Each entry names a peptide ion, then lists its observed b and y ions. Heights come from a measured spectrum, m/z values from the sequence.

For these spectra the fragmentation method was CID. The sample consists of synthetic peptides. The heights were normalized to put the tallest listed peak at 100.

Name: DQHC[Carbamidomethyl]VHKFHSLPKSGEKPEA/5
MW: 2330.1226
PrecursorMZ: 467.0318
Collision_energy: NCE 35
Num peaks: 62
191.079 1 b3^2+
219.098 2 y2
244.093 18 b2
259.775 1 b6^3+
271.095 1 b4^2+
282.484 3 y8^3+
287.148 2 y5^2+
302.473 2 b7^3+
316.150 13 y3
320.629 3 b5^2+
352.529 5 y10^3+
359.174 16 y7^2+
381.152 13 b3
381.540 13 y11^3+
389.158 9 b6^2+
397.182 31 b9^3+
423.222 34 y8^2+
426.193 42 b10^3+
427.226 23 y12^3+
444.245 99 y4
453.206 100 b7^2+
471.748 31 y9^2+
476.249 2 y13^3+
496.238 17 b12^3+
526.740 10 b8^2+
528.290 36 y10^2+
538.937 33 b13^3+
541.182 21 b4
564.634 44 y15^3+
567.947 13 b14^3+
571.806 25 y11^2+
573.288 27 y5
595.270 18 b9^2+
597.656 20 y16^3+
629.969 31 b16^3+
630.309 31 y6
640.251 13 b5
640.336 13 y12^2+
651.000 19 y17^3+
672.667 8 b17^3+
695.328 25 b11^2+
696.686 8 y18^3+
705.018 3 b18^3+
713.870 5 y13^2+
717.341 23 y7
739.372 3 y19^3+
743.854 3 b12^2+
748.032 2 b19^3+
777.310 3 b6
777.917 3 y14^2+
845.436 2 y8
846.447 1 y15^2+
851.418 1 b14^2+
895.981 1 y16^2+
905.405 1 b7
942.489 2 y9
944.450 1 b16^2+
975.996 1 y17^2+
1052.473 1 b8
1055.573 1 y10
1279.664 1 y12
1389.648 1 b11

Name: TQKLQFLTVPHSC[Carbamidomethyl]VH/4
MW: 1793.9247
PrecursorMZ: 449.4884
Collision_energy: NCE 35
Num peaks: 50
156.077 3 y1
208.092 1 y3^2+
230.114 5 b2
236.150 1 b4^2+
246.111 1 y6^3+
251.608 1 y4^2+
255.145 1 y2
279.134 1 y7^3+
300.179 2 b5^2+
312.817 1 y8^3+
320.137 2 y5^2+
350.511 3 y9^3+
358.208 2 b3
368.663 39 y6^2+
373.713 4 b6^2+
399.534 6 y10^3+
415.176 3 y3
418.198 6 y7^2+
430.255 57 b7^2+
431.915 14 b11^3+
460.926 1 b12^3+
468.721 35 y8^2+
471.293 2 b4
479.915 2 y12^3+
502.208 9 y4
514.270 3 b13^3+
522.613 100 y13^3+
525.263 21 y9^2+
530.313 2 b9^2+
547.292 2 b14^3+
578.840 1 b10^2+
598.798 29 y10^2+
639.267 2 y5
647.369 1 b11^2+
662.827 2 y11^2+
690.885 1 b12^2+
719.369 4 y12^2+
736.320 12 y6
746.420 3 b6
770.901 1 b13^2+
783.417 1 y13^2+
835.388 1 y7
847.446 1 y14^2+
859.504 1 b7
936.436 1 y8
960.551 1 b8
1049.520 1 y9
1059.620 1 b9
1196.588 1 y10
1324.647 1 y11

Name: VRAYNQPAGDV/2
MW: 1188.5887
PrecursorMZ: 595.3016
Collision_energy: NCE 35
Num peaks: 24
233.113 4 y2
256.177 6 b2
290.135 6 y3
327.214 2 b3
361.172 1 y4
366.693 1 b6^2+
415.219 4 b7^2+
450.738 10 b8^2+
458.225 89 y5
479.249 6 b9^2+
490.277 10 b4
536.762 94 b10^2+
545.767 3 y10^2+
586.283 37 y6
604.320 13 b5
700.326 7 y7
732.379 100 b6
829.432 1 b7
863.389 2 y8
900.469 24 b8
934.427 9 y9
957.490 10 b9
1072.517 4 b10
1090.528 1 y10

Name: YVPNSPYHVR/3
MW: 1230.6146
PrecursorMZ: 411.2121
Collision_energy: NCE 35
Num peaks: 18
175.119 1 y1
206.127 1 y3^2+
263.139 14 b2
274.187 1 y2
287.658 1 y4^2+
336.185 1 y5^2+
360.192 1 b3
379.701 1 y6^2+
436.722 1 y7^2+
474.235 1 b4
485.249 100 y8^2+
529.259 1 b9^2+
534.783 1 y9^2+
561.267 1 b5
658.320 1 b6
671.362 1 y5
758.394 1 y6
872.437 1 y7

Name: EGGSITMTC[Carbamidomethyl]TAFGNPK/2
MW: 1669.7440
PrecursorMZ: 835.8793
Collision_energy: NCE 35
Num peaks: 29
244.093 5 b3
244.166 5 y2
331.125 3 b4
358.208 9 y3
415.230 20 y4
444.209 6 b5
498.234 2 y9^2+
545.257 5 b6
562.298 23 y5
614.278 2 y11^2+
633.336 16 y6
676.297 8 b7
714.336 3 y13^2+
734.383 20 y7
771.358 21 y15^2+
777.345 4 b8
894.414 40 y8
937.375 1 b9
995.461 91 y9
1038.423 2 b10
1109.460 6 b11
1126.502 59 y10
1227.550 100 y11
1256.529 6 b12
1313.550 8 b13
1340.634 9 y12
1427.593 17 b14
1427.666 17 y13
1524.646 1 b15

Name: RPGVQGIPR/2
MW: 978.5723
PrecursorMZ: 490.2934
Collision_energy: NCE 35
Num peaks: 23
175.119 13 y1
254.161 14 b2
269.658 1 b5^2+
272.172 18 y2
285.672 1 y5^2+
298.169 2 b6^2+
311.183 1 b3
335.206 1 y6^2+
354.711 3 b7^2+
363.716 1 y7^2+
385.256 3 y3
403.238 3 b8^2+
410.251 4 b4
412.243 36 y8^2+
442.277 10 y4
538.310 4 b5
570.336 8 y5
595.331 12 b6
669.404 4 y6
708.415 88 b7
726.426 28 y7
805.468 13 b8
823.478 100 y8

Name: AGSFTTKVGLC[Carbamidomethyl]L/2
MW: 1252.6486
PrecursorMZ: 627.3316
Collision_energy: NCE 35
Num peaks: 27
216.098 4 b3
292.133 61 y2
345.204 16 y6^2+
347.182 1 b7^2+
363.166 9 b4
405.217 12 y3
425.227 1 b9^2+
446.252 23 y8^2+
462.238 22 y4
464.214 20 b5
481.769 4 b10^2+
519.786 13 y9^2+
561.307 93 y5
561.784 93 b11^2+
563.302 22 y10^2+
565.262 18 b6
591.813 7 y11^2+
689.401 42 y6
693.357 39 b7
790.449 72 y7
792.425 55 b8
849.446 21 b9
891.497 88 y8
962.531 100 b10
1038.565 8 y9
1122.561 5 b11
1125.597 2 y10

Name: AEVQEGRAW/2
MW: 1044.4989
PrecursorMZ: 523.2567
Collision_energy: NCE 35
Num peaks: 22
201.087 31 b2
205.097 15 y1
245.132 1 y4^2+
276.134 16 y2
300.155 21 b3
309.653 1 y5^2+
373.683 10 y6^2+
385.693 1 b7^2+
421.212 3 b8^2+
423.217 100 y7^2+
428.214 11 b4
432.235 6 y3
487.738 2 y8^2+
489.257 58 y4
557.257 25 b5
614.278 3 b6
618.299 65 y5
746.358 57 y6
770.379 24 b7
841.416 36 b8
845.426 31 y7
974.469 1 y8

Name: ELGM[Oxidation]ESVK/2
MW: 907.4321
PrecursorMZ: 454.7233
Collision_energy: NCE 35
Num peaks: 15
147.113 41 y1
243.134 12 b2
246.181 18 y2
300.155 1 b3
305.149 3 y5^2+
333.213 43 y3
333.660 79 y6^2+
390.202 3 y7^2+
462.256 100 y4
576.233 1 b5
609.291 11 y5
663.265 1 b6
666.313 82 y6
762.334 3 b7
779.397 1 y7

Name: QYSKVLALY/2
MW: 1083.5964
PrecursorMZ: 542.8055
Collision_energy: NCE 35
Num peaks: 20
182.081 56 y1
254.132 1 b4^2+
292.129 5 b2
295.165 100 y2
360.208 3 b6^2+
366.202 23 y3
379.161 4 b3
395.727 14 b7^2+
397.245 9 y7^2+
452.269 62 b8^2+
479.286 14 y4
507.256 16 b4
578.355 6 y5
606.325 24 b5
706.450 6 y6
719.409 7 b6
790.446 17 b7
793.482 15 y7
903.530 37 b8
956.545 2 y8